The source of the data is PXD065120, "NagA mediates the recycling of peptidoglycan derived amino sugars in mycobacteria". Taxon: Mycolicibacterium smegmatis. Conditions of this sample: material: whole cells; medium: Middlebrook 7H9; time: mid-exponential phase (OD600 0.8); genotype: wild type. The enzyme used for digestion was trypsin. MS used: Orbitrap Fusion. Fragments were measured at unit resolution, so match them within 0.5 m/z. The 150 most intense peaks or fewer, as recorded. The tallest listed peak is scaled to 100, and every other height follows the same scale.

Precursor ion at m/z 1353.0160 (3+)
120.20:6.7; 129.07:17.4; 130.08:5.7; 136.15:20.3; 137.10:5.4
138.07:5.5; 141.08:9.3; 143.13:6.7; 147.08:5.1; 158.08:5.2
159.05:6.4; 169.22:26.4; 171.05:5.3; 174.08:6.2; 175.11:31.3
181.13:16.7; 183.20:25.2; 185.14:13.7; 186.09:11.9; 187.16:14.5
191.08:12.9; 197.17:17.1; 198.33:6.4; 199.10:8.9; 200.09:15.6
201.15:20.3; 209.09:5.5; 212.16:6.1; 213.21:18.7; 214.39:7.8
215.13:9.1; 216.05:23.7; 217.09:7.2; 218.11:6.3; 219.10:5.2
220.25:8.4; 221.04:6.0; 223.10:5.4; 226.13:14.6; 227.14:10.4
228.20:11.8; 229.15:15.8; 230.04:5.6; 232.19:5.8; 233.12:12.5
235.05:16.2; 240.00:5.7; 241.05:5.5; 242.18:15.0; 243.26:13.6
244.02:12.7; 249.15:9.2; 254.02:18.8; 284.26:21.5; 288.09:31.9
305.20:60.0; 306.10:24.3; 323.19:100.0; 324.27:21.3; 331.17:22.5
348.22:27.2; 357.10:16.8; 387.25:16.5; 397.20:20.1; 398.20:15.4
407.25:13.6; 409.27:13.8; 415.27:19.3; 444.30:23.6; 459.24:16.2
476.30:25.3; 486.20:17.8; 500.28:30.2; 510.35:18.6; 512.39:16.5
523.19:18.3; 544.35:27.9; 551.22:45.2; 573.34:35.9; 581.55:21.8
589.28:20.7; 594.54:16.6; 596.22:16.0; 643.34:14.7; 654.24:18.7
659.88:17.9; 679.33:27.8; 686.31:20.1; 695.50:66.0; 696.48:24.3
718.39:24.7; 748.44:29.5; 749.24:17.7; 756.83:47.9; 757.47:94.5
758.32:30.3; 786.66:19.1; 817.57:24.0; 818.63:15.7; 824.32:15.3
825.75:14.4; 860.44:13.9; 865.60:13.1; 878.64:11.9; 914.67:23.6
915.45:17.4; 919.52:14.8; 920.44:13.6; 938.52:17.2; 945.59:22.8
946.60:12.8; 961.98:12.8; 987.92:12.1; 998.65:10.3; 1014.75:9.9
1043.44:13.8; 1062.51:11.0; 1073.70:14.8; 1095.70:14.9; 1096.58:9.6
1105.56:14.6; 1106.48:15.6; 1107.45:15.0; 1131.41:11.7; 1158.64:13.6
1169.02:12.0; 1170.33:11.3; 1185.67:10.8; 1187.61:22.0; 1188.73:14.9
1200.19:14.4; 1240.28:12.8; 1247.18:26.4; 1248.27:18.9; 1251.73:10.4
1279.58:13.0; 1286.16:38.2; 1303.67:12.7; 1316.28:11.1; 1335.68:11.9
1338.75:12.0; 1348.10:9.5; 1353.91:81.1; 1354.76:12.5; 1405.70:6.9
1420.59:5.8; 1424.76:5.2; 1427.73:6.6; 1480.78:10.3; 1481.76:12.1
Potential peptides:
#1 NAHPMPVLSSAVNALSAYYQDSLDPLDNKQVELSTIR, 0.99
Monoisotopic mass: 4056.0262 Da
Precursor mass error: -0.0 ppm
Explained intensity: 25%
Source protein: Citrate synthase (gltA, A0R417)
Location: 134-170
Species: Mycolicibacterium smegmatis
Observed mass: 4056.026 Da
Residues the ladder does not order: N1-H3, P4-M5, P6-L8, S9-A11, V12-N13, L15-D21, S22-D24, P25-N28, Q30-V31, S34-T35
Fragment assignments: 323.19 [b(3)], 695.50 [b(14)^2], 305.20 [b(3)-H2O], 756.83 [y(13)^2], 551.22 [b(5)], 288.09 [y(2)], 175.11 [y(1)], 476.30 [y(4)], 718.39 [y(6)], 914.67 [y(16)^2], 945.59 [y(8)], 1187.61 [y(10) or b(12)-NH3], 589.28 [y(5)], 136.15 [Imm-Y], 523.19 [a(5)], 659.88 [b(13)^2], 459.24 [y(4)-NH3], 919.52 [a(9)], 1073.70 [y(9)], 1105.56 [b(11)], 860.44 [b(8)], 946.60 [y(8) 13C]